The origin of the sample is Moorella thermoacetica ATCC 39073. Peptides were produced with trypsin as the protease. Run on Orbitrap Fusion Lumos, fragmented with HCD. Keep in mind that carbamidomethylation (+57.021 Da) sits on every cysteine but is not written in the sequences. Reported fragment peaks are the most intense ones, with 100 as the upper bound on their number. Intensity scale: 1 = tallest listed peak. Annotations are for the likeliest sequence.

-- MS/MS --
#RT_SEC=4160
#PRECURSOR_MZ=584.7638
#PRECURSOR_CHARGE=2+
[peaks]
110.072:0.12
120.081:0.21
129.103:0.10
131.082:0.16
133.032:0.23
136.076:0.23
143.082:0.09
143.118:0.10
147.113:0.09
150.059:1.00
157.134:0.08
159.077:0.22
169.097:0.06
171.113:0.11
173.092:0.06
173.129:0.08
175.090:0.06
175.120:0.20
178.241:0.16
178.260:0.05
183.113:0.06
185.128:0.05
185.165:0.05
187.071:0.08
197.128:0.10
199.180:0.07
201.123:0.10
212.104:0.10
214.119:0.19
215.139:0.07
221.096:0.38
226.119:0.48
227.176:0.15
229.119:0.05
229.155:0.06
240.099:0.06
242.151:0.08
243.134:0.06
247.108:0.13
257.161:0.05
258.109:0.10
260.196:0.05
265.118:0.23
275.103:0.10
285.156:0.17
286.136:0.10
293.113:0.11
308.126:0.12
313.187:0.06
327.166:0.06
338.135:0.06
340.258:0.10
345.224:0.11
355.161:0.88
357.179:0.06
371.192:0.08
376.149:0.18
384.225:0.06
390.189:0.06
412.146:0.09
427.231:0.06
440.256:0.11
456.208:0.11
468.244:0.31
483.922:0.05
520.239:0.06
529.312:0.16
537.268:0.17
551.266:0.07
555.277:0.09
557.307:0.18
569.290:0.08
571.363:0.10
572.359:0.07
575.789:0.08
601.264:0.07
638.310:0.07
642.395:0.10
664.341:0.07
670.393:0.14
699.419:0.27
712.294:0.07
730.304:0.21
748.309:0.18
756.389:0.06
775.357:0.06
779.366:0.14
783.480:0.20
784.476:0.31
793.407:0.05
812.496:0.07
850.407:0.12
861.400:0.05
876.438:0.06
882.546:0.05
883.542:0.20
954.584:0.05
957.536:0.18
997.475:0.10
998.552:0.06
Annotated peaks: 136.076 immonium Y, 150.059 y1, 221.096 y2, 265.118 a2, 275.103 b2-H2O, 293.113 b2, 308.126 y3, 327.166 int TPQ, 355.161 int PQE, 371.192 int QEI, 376.149 b3-H2O, 456.208 int TPQE, 468.244 int PQEI, 555.277 int PQEIS, 601.264 b5-H2O, 730.304 b6-H2O, 748.309 b6, 775.357 y7, 861.400 b7
ID: EYTPQEISAM, 0.99
Molecular formula: C50H77N11O19S; Intensity explained: 34%; Cleavages seen: 6 of 9; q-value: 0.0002; Order not fixed by the main ion series: E1-Y2, P4-E6